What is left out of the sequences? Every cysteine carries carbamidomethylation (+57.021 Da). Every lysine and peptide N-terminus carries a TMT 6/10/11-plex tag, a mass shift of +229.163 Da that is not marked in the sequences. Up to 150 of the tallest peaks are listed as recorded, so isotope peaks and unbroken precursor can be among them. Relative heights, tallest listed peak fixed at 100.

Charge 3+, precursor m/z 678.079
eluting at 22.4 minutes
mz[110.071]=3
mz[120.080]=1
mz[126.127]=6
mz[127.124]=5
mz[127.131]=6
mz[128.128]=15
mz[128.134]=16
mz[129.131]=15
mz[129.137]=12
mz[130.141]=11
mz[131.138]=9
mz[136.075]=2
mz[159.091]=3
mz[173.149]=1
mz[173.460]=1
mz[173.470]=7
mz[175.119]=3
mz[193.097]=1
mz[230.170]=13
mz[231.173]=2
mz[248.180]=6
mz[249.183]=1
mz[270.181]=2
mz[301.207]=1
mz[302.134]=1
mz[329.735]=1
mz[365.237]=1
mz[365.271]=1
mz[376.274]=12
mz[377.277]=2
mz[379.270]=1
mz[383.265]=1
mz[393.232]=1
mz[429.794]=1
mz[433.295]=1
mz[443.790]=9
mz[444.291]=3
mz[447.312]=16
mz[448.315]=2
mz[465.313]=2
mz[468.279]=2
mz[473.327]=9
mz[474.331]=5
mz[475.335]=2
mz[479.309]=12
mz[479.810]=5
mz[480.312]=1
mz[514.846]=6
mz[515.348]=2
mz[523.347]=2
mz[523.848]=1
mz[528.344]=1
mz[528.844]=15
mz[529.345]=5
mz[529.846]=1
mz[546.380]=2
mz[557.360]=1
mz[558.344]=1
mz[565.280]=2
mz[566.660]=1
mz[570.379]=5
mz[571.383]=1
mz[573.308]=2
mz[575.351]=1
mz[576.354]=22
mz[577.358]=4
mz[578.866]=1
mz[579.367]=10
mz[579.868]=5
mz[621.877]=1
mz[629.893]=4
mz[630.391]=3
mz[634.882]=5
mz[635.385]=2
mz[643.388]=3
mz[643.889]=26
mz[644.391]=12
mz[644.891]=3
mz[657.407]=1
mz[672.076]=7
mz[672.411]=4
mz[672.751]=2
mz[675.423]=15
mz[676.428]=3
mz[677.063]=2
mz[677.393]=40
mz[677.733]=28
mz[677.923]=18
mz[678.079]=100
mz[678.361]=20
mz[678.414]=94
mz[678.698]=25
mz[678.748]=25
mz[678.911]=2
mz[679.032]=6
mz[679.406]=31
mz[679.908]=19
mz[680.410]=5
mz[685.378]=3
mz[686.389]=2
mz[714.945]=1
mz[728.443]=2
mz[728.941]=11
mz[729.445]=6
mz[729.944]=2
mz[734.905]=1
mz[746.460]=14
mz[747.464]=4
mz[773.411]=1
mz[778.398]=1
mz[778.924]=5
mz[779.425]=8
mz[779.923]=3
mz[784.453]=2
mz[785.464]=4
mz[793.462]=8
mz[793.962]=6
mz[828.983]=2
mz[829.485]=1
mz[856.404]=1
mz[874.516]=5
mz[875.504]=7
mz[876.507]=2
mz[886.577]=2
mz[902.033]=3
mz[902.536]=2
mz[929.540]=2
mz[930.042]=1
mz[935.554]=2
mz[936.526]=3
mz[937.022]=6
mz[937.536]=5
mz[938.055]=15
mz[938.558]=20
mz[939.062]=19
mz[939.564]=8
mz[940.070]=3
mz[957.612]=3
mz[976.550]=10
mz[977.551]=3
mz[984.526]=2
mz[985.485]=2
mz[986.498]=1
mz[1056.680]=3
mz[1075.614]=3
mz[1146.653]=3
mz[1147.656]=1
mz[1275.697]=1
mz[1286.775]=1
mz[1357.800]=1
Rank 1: AKVEAVTEAVEAK
Assignment confidence: secure, 99%
Molecular formula: C82[13C]12H161N18[15N]3O27
Protein's organism: Chaetomium thermophilum
Order taken from the database: none
Assigned peaks:
- 126.13: reporter
- 127.12: reporter
- 127.13: reporter
- 128.13: reporter
- 128.13: reporter
- 129.13: reporter
- 129.14: reporter
- 130.14: reporter
- 131.14: reporter
- 230.17: cleaved tag
- 231.17: cleaved tag iso1
- 301.21: b1
- 302.13: int. TEA
- 329.74: b2(2+)
- 376.27: y1
- 377.28: y1 iso1
- 379.27: b3(2+)
- 443.79: b4(2+)
- 444.29: b4(2+) iso1
- 447.31: y2
- 448.32: y2 iso1
- 479.31: b5(2+)
- 479.81: b5(2+) iso1
- 480.31: b5(2+) iso2
- 528.84: b6(2+)
- 529.35: b6(2+) iso1
- 529.85: b6(2+) iso2
- 558.34: y3-H2O
- 576.35: y3
- 577.36: y3 iso1
- 579.37: b7(2+)
- 579.87: b7(2+) iso1
- 634.88: b8-H2O(2+)
- 635.39: b8-H2O(2+) iso1
- 643.89: b8(2+)
- 644.39: b8(2+) iso1
- 644.89: b8(2+) iso2
- 657.41: y4-H2O
- 672.08: parent-H2O(3+)
- 672.41: parent-H2O(3+) iso1
- 672.75: parent-H2O(3+) iso2
- 675.42: y4
- 676.43: y4 iso1
- 678.08: parent(3+)
- 678.41: parent(3+) iso1
- 678.75: parent(3+) iso2
- 728.44: y5-H2O
- 728.94: b10(2+)
- 729.45: b10(2+) iso1
- 729.94: b10(2+) iso2
- 746.46: y5
- 747.46: y5 iso1
- 784.45: b11-H2O(2+)
- 793.46: b11(2+)
- 793.96: b11(2+) iso1
- 828.98: b12(2+)
- 829.49: b12(2+) iso1
- 875.50: y6
- 876.51: y6 iso1
- 886.58: b4
- 957.61: b5
- 976.55: y7
- 977.55: y7 iso1
- 1056.68: b6
- 1075.61: y8
- 1146.65: y9
- 1147.66: y9 iso1
- 1275.70: y10
- 1286.78: b8
- 1357.80: b9

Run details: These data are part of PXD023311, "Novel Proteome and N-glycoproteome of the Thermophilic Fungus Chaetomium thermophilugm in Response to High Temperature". Species of origin: Thermochaetoides thermophila. The sample: strain: CGMCC 3.17990; material: mycelium; medium: CCM medium; time: 3 days growth; temperature: 30, 50 and 55 °C mixed in one TMT set; fraction: 1. Digest: trypsin. Mass spectrometer Q Exactive Plus, fragmentation HCD.